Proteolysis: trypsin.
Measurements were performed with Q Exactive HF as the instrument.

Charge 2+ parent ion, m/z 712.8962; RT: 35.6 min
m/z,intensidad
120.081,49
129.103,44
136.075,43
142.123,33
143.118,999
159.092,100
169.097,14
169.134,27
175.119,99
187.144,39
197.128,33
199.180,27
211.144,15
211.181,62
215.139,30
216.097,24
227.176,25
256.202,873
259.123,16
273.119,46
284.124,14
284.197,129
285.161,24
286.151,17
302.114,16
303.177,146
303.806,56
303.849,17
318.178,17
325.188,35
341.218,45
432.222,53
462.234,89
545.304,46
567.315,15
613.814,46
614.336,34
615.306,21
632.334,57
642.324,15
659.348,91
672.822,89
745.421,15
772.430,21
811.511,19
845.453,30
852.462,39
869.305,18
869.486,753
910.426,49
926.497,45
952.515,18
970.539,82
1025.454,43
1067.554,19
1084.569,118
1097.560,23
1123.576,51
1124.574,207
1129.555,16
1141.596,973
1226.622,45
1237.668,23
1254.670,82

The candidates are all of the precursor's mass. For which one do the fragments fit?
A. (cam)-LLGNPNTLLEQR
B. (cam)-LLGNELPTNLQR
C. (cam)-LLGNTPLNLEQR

Answer: C ((cam)-LLGNTPLNLEQR). Matching b and y ions: 10 for A, 8 for B and 13 for C.

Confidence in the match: strong, 85%
Peaks accounted for:
175.119: y1
303.177: y2
432.222: y3
545.304: y4
659.348: y5
772.430: y6
869.486: y7
970.539: y8
1084.569: y9
1141.596: y10
1254.670: y11
284.197: b2
341.218: b3
286.151: y2-NH3
642.324: y5-NH3
852.462: y7-NH3
952.515: y8-H2O
1067.554: y9-NH3
1123.576: y10-H2O
1124.574: y10-NH3
1237.668: y11-NH3
143.118: a1
256.202: a2
211.144: PL internal
216.097: NT internal
273.119: GNT internal
325.188: PLN internal
567.315: PLNLE internal